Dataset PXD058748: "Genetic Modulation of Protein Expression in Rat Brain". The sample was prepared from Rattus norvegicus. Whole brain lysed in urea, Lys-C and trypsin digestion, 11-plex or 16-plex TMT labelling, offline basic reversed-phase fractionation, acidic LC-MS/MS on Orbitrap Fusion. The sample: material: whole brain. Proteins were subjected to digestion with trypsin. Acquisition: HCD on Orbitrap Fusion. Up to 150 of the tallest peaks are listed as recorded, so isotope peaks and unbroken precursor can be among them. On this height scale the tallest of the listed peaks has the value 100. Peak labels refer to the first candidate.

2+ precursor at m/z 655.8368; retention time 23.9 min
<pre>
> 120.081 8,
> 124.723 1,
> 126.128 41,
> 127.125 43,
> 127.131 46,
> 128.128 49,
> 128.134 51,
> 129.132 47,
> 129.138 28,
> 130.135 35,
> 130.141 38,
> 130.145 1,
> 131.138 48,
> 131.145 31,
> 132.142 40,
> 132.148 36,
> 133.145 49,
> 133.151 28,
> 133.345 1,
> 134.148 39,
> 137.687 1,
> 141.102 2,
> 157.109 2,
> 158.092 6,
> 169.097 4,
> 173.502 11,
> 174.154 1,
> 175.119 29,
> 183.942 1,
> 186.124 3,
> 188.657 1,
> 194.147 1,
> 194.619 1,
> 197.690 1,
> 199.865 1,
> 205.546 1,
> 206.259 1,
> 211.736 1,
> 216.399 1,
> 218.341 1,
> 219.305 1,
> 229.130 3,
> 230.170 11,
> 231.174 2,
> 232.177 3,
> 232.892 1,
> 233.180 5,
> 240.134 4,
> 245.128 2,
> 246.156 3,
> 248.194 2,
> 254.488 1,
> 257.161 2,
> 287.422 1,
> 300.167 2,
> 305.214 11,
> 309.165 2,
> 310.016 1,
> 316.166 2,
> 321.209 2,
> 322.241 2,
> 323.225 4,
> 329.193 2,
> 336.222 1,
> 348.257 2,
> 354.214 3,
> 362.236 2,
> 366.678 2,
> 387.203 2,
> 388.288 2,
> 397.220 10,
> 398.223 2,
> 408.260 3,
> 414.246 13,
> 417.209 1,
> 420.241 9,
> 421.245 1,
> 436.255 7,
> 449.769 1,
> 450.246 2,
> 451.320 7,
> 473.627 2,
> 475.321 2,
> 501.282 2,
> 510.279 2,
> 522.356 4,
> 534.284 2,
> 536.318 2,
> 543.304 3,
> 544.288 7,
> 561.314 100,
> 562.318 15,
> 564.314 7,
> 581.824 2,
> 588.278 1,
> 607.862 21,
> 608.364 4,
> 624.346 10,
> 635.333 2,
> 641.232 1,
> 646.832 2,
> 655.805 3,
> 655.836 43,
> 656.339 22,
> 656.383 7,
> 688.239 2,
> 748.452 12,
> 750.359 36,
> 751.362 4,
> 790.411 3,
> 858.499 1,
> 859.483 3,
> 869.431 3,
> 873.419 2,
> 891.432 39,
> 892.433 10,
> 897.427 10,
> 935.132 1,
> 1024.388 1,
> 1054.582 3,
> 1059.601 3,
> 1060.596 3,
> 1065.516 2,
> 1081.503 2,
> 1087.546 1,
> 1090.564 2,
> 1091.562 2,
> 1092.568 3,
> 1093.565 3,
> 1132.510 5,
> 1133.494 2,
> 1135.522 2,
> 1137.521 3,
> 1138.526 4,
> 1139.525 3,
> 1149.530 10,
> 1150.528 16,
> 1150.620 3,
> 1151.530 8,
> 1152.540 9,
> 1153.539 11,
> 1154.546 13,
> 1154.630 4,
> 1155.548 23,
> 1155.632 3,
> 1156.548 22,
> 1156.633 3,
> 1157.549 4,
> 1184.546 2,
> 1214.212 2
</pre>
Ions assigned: 120.081 immonium F, 126.128 reporter, 127.125 reporter, 127.131 reporter, 128.128 reporter, 128.134 reporter, 129.132 reporter, 129.138 reporter, 130.135 reporter, 130.141 reporter, 130.145 reporter, 131.138 reporter, 131.145 reporter, 132.142 reporter, 132.148 reporter, 133.145 reporter, 133.151 reporter, 134.148 reporter, 141.102 internal PA-CO, 157.109 y1-H2O, 158.092 y1-NH3, 169.097 internal PA, 175.119 y1, 229.130 y2-NH3, 240.134 internal PAA, 245.128 internal FP, 246.156 y2, 300.167 y3-NH3, 305.214 intact tag, 316.166 internal FPA, 387.203 internal FPAA, 397.220 y4-NH3, 398.223 y4-NH3+i, 414.246 y4, 420.241 b1, 421.245 b1+i, 534.284 b3, 544.288 y5-NH3, 561.314 y5, 562.318 y5+i, 635.333 b4, 646.832 precursor-H2O^2, 655.836 precursor^2, 656.339 precursor^2+i, 750.359 b5, 751.362 b5+i, 869.431 a6, 873.419 y9-H2O, 891.432 y9, 892.433 y9+i, 897.427 b6, 1065.516 b8
Assignment: (tmtpro)-DGGTDFPAAR
Confidence in the match: confident, 99%
PTMs: a TMTpro tag on the N-terminus | Formula: C50[13C]7H88N14[15N]2O19 | Calculated mass: 1309.6587 Da | Precursor mass error: +0.3 ppm | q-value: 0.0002 | Order not fixed by the main ion series: P7-A8